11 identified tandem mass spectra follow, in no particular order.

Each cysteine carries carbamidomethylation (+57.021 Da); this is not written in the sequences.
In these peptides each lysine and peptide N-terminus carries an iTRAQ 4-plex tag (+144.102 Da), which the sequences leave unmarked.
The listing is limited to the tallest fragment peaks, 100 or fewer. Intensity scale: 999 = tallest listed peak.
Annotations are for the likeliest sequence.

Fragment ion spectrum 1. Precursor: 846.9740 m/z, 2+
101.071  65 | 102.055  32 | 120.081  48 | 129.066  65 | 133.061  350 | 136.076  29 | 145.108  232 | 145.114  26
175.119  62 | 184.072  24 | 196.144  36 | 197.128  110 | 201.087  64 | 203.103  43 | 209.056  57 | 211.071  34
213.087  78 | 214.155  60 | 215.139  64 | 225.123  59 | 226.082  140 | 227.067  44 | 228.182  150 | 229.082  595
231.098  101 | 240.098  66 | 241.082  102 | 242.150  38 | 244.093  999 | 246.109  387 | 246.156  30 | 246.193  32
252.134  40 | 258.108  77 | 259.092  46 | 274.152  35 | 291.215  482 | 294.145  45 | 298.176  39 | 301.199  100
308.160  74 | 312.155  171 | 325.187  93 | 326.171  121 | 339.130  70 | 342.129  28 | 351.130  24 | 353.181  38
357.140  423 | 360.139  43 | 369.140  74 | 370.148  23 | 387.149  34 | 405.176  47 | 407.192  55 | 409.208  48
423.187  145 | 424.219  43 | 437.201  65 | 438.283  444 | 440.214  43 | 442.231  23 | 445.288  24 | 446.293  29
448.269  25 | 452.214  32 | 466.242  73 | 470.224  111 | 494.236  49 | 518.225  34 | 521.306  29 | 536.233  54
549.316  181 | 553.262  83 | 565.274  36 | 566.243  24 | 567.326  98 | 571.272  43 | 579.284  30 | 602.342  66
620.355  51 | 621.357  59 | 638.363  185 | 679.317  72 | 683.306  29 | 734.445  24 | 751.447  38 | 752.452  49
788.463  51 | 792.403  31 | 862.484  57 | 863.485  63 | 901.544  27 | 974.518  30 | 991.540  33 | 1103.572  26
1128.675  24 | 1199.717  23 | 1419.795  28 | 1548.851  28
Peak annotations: 101.071 [Imm-Q]; 102.055 [Imm-E]; 136.076 [Imm-Y]; 145.108 [intact tag]; 175.119 [y1+]; 246.156 [a1+]; 274.152 [b1+]; 466.242 [a3+]; 494.236 [b3+]; 565.274 [b4+]; 679.317 [b5+]; 788.463 [y7+]; 792.403 [b6+]; 901.544 [y8+]; 1128.675 [y10+]; 1199.717 [y11+]; 1419.795 [y13+]
Sequences that fit: {"EGYANLITQGTILR": "strong, 90%"}

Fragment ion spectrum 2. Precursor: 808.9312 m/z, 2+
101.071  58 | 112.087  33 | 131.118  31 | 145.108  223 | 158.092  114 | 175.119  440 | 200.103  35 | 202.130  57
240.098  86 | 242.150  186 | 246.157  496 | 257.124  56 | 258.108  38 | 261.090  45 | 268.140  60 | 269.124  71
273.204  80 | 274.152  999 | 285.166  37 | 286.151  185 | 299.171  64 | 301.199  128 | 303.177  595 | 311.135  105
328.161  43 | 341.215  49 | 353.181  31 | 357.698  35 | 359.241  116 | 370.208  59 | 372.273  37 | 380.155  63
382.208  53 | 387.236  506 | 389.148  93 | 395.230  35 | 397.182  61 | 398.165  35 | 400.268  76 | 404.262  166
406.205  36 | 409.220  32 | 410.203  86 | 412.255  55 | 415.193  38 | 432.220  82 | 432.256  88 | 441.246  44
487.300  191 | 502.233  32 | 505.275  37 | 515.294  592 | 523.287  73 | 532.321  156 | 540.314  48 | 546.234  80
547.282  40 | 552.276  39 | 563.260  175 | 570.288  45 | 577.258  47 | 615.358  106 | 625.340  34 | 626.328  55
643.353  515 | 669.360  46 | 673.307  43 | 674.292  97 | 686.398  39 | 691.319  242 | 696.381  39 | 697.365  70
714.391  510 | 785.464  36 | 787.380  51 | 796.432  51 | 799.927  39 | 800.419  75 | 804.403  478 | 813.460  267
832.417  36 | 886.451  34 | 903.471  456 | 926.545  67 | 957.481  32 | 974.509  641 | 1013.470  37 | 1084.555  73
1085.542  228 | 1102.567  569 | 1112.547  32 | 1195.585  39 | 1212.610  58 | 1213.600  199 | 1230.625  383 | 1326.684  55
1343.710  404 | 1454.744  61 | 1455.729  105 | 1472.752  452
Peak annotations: 101.071 [Imm-Q]; 112.087 [Imm-R-NH3]; 145.108 [intact tag]; 158.092 [y1-NH3+]; 175.119 [y1+]; 200.103 [internal-QA]; 240.098 [internal-EQ-H2O]; 242.150 [internal-LQ]; 246.157 [a1+]; 257.124 [internal-QQ]; 258.108 [internal-EQ]; 261.090 [internal-ME]; 274.152 [b1+]; 285.166 [y2-H2O+]; 286.151 [y2-NH3+]; 299.171 [internal-QAV]; 303.177 [y2+]; 328.161 [internal-QQA]; 359.241 [a2+]; 370.208 [internal-LQQ]; 387.236 [b2+]; 389.148 [internal-QME]; 412.255 [internal-QAVL]; 415.193 [y3-NH3+]; 432.220 [y3+]; 441.246 [internal-LQQA]; 487.300 [a3+]; 502.233 [internal-LQME]; 515.294 [b3+]; 546.234 [y4-NH3+]; 563.260 [y4+]; 615.358 [a4+]; 625.340 [b4-H2O+]; 626.328 [b4-NH3+]; 643.353 [b4+]; 673.307 [y5-H2O+]; 674.292 [y5-NH3+]; 686.398 [a5+]; 691.319 [y5+]; 696.381 [b5-H2O+]; 697.365 [b5-NH3+]; 714.391 [b5+]; 785.464 [a6+]; 787.380 [y6-NH3+]; 796.432 [b6-NH3+]; 799.927 [precursor-H2O++]; 800.419 [precursor-NH3++]; 804.403 [y6+]; 813.460 [b6+]; 886.451 [y7-NH3+]; 903.471 [y7+]; 926.545 [b7+]; 957.481 [y8-NH3+]; 974.509 [y8+]; 1084.555 [y9-H2O+]; 1085.542 [y9-NH3+]; 1102.567 [y9+]; 1212.610 [y10-H2O+]; 1213.600 [y10-NH3+]; 1230.625 [y10+]; 1326.684 [y11-NH3+]; 1343.710 [y11+]
Sequences that fit: {"ELQQAVLQMEQR": "very strong, 99%"}

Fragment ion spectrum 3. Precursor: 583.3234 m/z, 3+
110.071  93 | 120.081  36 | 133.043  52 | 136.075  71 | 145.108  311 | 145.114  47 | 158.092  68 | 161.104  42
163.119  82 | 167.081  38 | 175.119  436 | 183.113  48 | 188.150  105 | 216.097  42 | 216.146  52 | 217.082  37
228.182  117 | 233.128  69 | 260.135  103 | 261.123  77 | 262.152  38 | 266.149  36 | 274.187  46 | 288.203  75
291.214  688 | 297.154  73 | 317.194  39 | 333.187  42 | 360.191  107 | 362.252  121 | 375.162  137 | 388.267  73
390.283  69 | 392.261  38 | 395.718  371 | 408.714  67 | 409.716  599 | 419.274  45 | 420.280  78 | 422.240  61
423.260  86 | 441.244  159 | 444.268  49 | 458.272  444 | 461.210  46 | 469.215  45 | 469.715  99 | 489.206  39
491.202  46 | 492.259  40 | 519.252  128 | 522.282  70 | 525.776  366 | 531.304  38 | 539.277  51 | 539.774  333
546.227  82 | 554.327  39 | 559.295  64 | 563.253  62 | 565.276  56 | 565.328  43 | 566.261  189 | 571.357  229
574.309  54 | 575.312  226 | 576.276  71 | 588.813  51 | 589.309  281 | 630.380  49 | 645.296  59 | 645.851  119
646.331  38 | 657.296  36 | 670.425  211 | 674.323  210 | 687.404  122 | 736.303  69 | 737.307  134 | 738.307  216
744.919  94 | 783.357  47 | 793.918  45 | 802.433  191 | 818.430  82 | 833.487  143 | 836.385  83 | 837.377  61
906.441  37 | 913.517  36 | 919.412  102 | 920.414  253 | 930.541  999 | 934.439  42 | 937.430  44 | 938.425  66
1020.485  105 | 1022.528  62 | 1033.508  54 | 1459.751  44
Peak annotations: 136.075 [Imm-Y]; 145.108 [intact tag]; 158.092 [y1-NH3+]; 175.119 [y1+]; 233.128 [internal-PY-CO]; 260.135 [b1+]; 261.123 [internal-PY]; 274.187 [y2+]; 360.191 [internal-PYV]; 375.162 [b2+]; 409.716 [b5++]; 441.244 [y4-NH3+]; 444.268 [internal-NGK]; 458.272 [y4+]; 461.210 [a3+]; 489.206 [b3+]; 539.774 [b7++]; 546.227 [b4+]; 554.327 [y5-NH3+]; 559.295 [internal-DNGK]; 571.357 [y5+]; 589.309 [b8++]; 630.380 [y10++]; 645.851 [b9++]; 670.425 [y6+]; 687.404 [y11++]; 744.919 [y12++]; 818.430 [b5+]; 833.487 [y7+]; 913.517 [y8-NH3+]; 930.541 [y8+]
Sequences that fit: {"DDNGKPYVLPSVR": "very strong, 99%"}

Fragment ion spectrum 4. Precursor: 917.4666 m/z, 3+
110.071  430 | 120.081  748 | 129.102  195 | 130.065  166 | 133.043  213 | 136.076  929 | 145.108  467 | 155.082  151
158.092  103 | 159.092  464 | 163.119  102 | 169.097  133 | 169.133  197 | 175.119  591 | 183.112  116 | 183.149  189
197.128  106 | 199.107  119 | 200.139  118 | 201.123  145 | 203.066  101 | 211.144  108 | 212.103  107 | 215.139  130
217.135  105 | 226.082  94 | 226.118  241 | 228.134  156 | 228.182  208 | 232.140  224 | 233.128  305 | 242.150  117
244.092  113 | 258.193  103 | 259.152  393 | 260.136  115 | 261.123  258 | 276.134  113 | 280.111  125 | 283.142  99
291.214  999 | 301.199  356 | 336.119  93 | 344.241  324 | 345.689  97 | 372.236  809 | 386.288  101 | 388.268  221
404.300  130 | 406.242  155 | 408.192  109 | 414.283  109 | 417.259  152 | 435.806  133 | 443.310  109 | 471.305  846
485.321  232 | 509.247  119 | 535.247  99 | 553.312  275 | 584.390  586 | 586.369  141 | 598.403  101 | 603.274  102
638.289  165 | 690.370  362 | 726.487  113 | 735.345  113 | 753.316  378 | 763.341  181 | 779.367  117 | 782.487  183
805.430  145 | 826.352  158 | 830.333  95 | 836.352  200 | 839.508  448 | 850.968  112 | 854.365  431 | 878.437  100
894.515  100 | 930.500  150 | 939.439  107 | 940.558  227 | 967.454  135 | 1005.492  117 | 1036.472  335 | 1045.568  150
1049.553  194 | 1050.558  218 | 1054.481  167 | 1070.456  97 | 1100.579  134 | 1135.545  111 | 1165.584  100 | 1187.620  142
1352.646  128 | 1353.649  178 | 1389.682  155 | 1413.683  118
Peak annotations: 120.081 [Imm-F]; 133.043 [Imm-C(cam)]; 145.108 [intact tag]; 158.092 [y1-NH3+]; 159.092 [Imm-W]; 175.119 [y1+]; 259.152 [b2+]; 344.241 [a3+]; 372.236 [b3+]; 443.310 [a4+]; 471.305 [b4+]; 584.390 [b5+]; 586.369 [y5+]; 782.487 [y7+]; 839.508 [y8+]; 930.500 [b7+]; 940.558 [y9+]; 1100.579 [y10+]; 1187.620 [y11+]; 1389.682 [y13+]
Sequences that fit: {"GGLVLWCFQGVSDSCTGPVNALIR": "very strong, 99%"}

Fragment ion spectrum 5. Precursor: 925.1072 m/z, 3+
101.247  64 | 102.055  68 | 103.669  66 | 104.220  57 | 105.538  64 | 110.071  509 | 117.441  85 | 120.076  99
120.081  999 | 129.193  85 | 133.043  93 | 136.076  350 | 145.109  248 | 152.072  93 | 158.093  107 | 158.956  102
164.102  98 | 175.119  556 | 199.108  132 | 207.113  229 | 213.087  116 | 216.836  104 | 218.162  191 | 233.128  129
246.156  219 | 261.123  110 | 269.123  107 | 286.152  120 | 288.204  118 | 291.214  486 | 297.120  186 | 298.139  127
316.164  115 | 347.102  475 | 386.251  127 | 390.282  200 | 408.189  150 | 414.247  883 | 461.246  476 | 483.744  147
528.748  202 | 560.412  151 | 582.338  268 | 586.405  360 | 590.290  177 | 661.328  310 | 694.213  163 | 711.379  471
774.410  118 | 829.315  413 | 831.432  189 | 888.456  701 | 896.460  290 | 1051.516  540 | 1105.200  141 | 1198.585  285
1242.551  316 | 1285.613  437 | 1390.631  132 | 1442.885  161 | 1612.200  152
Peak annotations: 102.055 [Imm-E]; 120.081 [Imm-F]; 133.043 [Imm-C(cam)]; 136.076 [Imm-Y]; 145.109 [intact tag]; 158.093 [y1-NH3+]; 175.119 [y1+]; 218.162 [a1+]; 246.156 [b1+]; 286.152 [y2-NH3+]; 298.139 [internal-PAE]; 347.102 [internal-CAD]; 386.251 [a3+]; 414.247 [b3+]; 461.246 [y4+]; 582.338 [b5+]; 590.290 [y5+]; 661.328 [y6+]; 711.379 [b6+]; 774.410 [y7+]; 831.432 [y8+]; 888.456 [y9+]; 896.460 [b8+]; 1051.516 [y10+]; 1198.585 [y11+]; 1242.551 [b11+]; 1285.613 [y12+]
Sequences that fit: {"TPAPAEGQCADFVSFYGGLAEASQR": "very strong, 99%"}

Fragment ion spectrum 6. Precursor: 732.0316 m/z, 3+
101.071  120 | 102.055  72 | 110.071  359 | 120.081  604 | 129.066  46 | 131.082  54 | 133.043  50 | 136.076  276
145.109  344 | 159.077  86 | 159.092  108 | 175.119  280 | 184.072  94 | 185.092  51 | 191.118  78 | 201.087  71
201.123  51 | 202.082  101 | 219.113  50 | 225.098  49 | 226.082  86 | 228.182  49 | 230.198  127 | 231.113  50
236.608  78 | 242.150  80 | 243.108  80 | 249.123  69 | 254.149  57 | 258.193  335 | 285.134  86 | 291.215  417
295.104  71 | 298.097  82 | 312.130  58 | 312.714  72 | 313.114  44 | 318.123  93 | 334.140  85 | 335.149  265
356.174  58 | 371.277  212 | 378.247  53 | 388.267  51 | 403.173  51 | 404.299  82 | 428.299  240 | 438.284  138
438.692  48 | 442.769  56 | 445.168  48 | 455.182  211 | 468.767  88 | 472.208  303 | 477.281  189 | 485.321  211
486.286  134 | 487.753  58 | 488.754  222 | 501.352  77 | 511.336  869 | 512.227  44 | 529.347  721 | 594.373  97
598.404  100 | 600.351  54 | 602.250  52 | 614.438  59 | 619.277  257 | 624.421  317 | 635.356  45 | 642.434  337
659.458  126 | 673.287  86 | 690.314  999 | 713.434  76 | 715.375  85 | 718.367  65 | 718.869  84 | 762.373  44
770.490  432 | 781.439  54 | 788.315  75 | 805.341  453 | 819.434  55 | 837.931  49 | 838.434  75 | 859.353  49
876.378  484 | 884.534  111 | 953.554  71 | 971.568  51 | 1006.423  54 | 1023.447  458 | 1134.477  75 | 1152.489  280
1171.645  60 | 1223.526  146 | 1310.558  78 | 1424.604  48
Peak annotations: 101.071 [Imm-Q]; 102.055 [Imm-E]; 110.071 [Imm-H]; 120.081 [Imm-F]; 131.082 [internal-GT-CO]; 133.043 [Imm-C(cam)]; 145.109 [intact tag]; 159.077 [internal-GT]; 175.119 [y1+]; 184.072 [internal-NS-H2O]; 191.118 [internal-FA-CO]; 201.087 [internal-AE]; 202.082 [internal-NS]; 219.113 [internal-FA]; 230.198 [a1+]; 236.608 [y3++]; 242.150 [internal-LQ]; 243.108 [internal-QN]; 258.193 [b1+]; 285.134 [internal-FH]; 298.097 [internal-HC]; 318.123 [y2-NH3+]; 334.140 [internal-FAD]; 335.149 [y2+]; 356.174 [internal-AFH]; 371.277 [b2+]; 403.173 [y6++]; 428.299 [b3+]; 438.692 [y7++]; 445.168 [internal-FHC]; 455.182 [y3-NH3+]; 472.208 [y3+]; 501.352 [a4+]; 511.336 [b4-H2O+]; 512.227 [y8++]; 529.347 [b4+]; 602.250 [y4-NH3+]; 614.438 [a5+]; 619.277 [y4+]; 624.421 [b5-H2O+]; 642.434 [b5+]; 673.287 [y5-NH3+]; 690.314 [y5+]; 770.490 [b6+]; 788.315 [y6-NH3+]; 805.341 [y6+]; 859.353 [y7-NH3+]; 876.378 [y7+]; 884.534 [b7+]; 953.554 [b8-H2O+]; 971.568 [b8+]; 1006.423 [y8-NH3+]; 1023.447 [y8+]; 1134.477 [y9-H2O+]; 1152.489 [y9+]; 1171.645 [b10+]; 1223.526 [y10+]; 1310.558 [y11+]; 1424.604 [y12+]
Sequences that fit: {"IIGTLQNSAEFADAFHCR": "very strong, 99%"}

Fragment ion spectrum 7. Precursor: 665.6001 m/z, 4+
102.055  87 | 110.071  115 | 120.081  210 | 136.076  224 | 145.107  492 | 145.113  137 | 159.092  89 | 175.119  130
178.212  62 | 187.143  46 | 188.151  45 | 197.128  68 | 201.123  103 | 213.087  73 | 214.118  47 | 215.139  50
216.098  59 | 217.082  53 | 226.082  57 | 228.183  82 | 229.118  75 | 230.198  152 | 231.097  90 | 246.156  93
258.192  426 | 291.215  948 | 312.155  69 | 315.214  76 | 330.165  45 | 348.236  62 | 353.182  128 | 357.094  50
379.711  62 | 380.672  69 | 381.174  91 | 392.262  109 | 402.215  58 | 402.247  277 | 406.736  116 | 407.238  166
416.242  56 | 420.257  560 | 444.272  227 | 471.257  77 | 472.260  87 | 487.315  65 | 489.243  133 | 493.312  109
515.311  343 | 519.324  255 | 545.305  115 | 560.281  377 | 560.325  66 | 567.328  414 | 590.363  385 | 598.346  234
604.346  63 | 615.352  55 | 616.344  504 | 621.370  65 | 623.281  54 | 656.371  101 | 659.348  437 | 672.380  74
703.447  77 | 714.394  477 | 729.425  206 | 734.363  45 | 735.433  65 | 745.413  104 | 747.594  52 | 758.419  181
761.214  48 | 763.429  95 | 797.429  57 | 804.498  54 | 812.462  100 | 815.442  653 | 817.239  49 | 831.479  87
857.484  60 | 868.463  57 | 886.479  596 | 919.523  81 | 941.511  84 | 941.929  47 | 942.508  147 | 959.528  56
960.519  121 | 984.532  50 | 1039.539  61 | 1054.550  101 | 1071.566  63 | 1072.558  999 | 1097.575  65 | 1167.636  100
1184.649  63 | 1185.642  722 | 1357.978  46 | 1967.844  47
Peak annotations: 120.081 [Imm-F]; 136.076 [Imm-Y]; 291.215 [y1+]; 392.262 [y2+]; 489.243 [b4+]; 493.312 [y3+]; 560.281 [b5+]; 604.346 [y4-NH3+]; 621.370 [y4+]; 659.348 [b6+]; 758.419 [b7+]; 857.484 [b8+]; 1097.575 [y8+]
Sequences that fit: {"DSAAAVVVYDITNVNSFQQTTK": "strong, 90%"}

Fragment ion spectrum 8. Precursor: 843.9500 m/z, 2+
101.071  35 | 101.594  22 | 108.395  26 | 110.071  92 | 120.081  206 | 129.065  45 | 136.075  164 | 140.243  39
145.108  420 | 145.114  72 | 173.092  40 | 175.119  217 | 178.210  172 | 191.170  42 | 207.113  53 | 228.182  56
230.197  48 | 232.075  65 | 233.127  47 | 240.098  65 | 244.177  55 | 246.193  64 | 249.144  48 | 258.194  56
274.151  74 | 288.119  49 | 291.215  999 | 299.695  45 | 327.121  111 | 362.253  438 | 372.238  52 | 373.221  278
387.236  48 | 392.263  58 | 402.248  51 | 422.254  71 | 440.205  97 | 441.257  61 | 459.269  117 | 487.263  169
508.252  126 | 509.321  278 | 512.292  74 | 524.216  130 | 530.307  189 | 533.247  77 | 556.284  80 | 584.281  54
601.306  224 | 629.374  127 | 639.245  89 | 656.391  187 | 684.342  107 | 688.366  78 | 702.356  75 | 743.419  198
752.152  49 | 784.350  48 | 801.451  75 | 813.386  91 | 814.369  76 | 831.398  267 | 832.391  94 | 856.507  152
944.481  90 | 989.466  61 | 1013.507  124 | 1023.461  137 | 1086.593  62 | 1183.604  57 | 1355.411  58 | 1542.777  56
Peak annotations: 120.081 [Imm-F]; 145.108 [intact tag]; 230.197 [a1+]; 258.194 [b1+]; 291.215 [y1+]; 362.253 [y2+]; 373.221 [b2+]; 459.269 [a3+]; 487.263 [b3+]; 509.321 [y3+]; 584.281 [b4-NH3+]; 601.306 [b4+]; 656.391 [y4+]; 684.342 [b5-H2O+]; 702.356 [b5+]; 743.419 [y5+]; 813.386 [b6-H2O+]; 814.369 [b6-NH3+]; 831.398 [b6+]; 856.507 [y6+]; 944.481 [b7+]; 1013.507 [b8-H2O+]; 1086.593 [y8+]; 1183.604 [y9-NH3+]
Sequences that fit: {"LDNNTELSFFAK": "very strong, 99%"}

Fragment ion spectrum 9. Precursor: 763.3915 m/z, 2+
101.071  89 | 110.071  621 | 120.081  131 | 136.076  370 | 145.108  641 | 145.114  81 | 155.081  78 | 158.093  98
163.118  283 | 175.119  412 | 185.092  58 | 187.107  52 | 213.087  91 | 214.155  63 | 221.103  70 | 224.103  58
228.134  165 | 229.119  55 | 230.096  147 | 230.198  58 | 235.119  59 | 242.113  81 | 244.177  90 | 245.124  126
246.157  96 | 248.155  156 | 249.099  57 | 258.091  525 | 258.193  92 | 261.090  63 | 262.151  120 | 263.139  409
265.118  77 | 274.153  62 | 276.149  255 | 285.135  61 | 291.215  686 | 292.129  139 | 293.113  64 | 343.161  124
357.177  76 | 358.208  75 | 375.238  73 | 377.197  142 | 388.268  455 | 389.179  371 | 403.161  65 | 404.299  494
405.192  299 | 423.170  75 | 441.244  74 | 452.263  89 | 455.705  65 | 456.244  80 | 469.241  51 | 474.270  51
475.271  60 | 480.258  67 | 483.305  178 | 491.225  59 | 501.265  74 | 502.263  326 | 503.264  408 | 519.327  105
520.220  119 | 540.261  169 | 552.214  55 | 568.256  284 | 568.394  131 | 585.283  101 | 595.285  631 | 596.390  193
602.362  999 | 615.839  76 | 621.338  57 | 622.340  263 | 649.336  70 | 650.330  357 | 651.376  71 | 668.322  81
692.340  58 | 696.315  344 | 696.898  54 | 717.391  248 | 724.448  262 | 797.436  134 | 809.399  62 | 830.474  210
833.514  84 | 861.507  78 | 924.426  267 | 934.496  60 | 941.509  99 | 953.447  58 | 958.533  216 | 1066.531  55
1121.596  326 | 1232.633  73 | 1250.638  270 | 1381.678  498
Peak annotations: 101.071 [Imm-Q]; 136.076 [Imm-Y]; 145.108 [intact tag]; 158.093 [y1-NH3+]; 175.119 [y1+]; 245.124 [y2-NH3+]; 248.155 [a1+]; 262.151 [y2+]; 276.149 [b1+]; 343.161 [internal-DVQ]; 357.177 [internal-QID]; 358.208 [y3-NH3+]; 375.238 [y3+]; 377.197 [a2+]; 405.192 [b2+]; 456.244 [internal-QIDV]; 540.261 [a3+]; 568.256 [b3+]; 602.362 [y5+]; 668.322 [a4+]; 696.315 [b4+]; 717.391 [y6+]; 809.399 [b5+]; 830.474 [y7+]; 924.426 [b6+]; 941.509 [y8-NH3+]; 958.533 [y8+]; 1121.596 [y9+]; 1232.633 [y10-H2O+]; 1250.638 [y10+]
Sequences that fit: {"MEYQIDVQISR": "very strong, 99%"}

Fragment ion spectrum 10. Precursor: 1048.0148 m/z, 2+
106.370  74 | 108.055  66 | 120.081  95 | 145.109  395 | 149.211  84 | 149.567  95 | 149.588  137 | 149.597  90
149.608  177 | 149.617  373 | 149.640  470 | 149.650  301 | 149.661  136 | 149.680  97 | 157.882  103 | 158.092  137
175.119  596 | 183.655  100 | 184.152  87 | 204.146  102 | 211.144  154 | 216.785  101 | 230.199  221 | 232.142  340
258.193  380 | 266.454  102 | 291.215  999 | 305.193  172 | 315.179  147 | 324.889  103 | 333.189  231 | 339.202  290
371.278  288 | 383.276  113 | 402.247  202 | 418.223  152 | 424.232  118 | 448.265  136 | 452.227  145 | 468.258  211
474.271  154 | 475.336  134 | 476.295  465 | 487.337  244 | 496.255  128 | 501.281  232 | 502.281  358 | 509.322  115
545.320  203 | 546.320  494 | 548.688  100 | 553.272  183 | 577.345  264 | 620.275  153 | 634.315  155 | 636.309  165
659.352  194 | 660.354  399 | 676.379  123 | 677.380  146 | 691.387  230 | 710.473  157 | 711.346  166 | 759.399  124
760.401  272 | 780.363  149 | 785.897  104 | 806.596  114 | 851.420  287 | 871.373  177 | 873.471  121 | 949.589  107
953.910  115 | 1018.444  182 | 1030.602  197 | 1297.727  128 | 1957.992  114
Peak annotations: 120.081 [Imm-F]; 145.109 [intact tag]; 204.146 [a1+]; 232.142 [b1+]; 291.215 [y1+]; 305.193 [a2+]; 315.179 [b2-H2O+]; 333.189 [b2+]; 402.247 [y2-NH3+]; 468.258 [a3+]; 476.295 [y3+]; 496.255 [b3+]; 553.272 [b4+]; 577.345 [y4+]; 636.309 [b5-H2O+]; 691.387 [y5+]; 711.346 [b6+]; 851.420 [y6+]; 871.373 [b7+]; 1018.444 [b8+]
Sequences that fit: {"STYGTGCFLLCNTGQK": "very strong, 99%"}

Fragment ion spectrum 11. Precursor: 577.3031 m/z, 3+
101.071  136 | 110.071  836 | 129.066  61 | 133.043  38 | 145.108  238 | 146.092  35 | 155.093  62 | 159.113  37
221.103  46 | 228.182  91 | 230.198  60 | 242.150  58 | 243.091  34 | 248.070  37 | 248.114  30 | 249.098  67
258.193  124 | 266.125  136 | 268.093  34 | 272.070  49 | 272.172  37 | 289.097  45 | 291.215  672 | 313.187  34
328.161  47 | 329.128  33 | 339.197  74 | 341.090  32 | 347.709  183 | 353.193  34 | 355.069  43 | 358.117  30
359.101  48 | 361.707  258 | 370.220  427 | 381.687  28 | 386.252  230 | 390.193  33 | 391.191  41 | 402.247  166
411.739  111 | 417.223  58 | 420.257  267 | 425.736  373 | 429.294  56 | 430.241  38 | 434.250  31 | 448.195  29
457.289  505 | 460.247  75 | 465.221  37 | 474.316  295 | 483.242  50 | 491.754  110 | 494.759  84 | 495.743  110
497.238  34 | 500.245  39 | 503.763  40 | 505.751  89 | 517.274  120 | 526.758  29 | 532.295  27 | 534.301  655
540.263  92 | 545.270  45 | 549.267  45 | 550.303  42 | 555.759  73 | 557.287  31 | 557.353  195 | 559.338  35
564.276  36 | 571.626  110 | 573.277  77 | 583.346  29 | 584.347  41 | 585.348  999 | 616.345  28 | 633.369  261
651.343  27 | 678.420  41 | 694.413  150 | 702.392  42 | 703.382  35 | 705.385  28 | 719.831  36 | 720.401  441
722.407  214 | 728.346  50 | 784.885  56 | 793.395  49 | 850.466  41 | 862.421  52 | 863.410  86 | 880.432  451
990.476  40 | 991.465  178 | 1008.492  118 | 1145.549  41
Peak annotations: 101.071 [Imm-Q]; 110.071 [Imm-H]; 133.043 [Imm-C(cam)]; 145.108 [intact tag]; 230.198 [a1+]; 248.070 [internal-CS]; 258.193 [b1+]; 266.125 [internal-QH]; 289.097 [internal-QC]; 291.215 [y1+]; 328.161 [internal-QAQ]; 353.193 [b5-NH3++]; 361.707 [b5++]; 386.252 [b2+]; 402.247 [y2-H2O+]; 417.223 [b6-NH3++]; 420.257 [y2+]; 425.736 [b6++]; 429.294 [a3+]; 457.289 [b3+]; 465.221 [internal-QAQH]; 495.743 [y7-H2O++]; 497.238 [b7-NH3++]; 505.751 [b7++]; 517.274 [y3-NH3+]; 534.301 [y3+]; 540.263 [b8-H2O++]; 549.267 [b8++]; 557.353 [a4+]; 564.276 [y8-H2O++]; 571.626 [precursor-NH3+++]; 573.277 [y8++]; 585.348 [b4+]; 616.345 [y4-NH3+]; 633.369 [y4+]; 694.413 [a5+]; 702.392 [y5-H2O+]; 705.385 [b5-NH3+]; 720.401 [y5+]; 722.407 [b5+]; 728.346 [y11-NH3++]; 850.466 [b6+]; 862.421 [y6-H2O+]; 863.410 [y6-NH3+]; 880.432 [y6+]; 990.476 [y7-H2O+]; 991.465 [y7-NH3+]; 1008.492 [y7+]; 1145.549 [y8+]
Sequences that fit: {"LQAQHQCSVNEK": "very strong, 99%"}

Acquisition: Sample origin: Mus musculus. The digesting enzyme was trypsin. Instrument of acquisition: Q Exactive.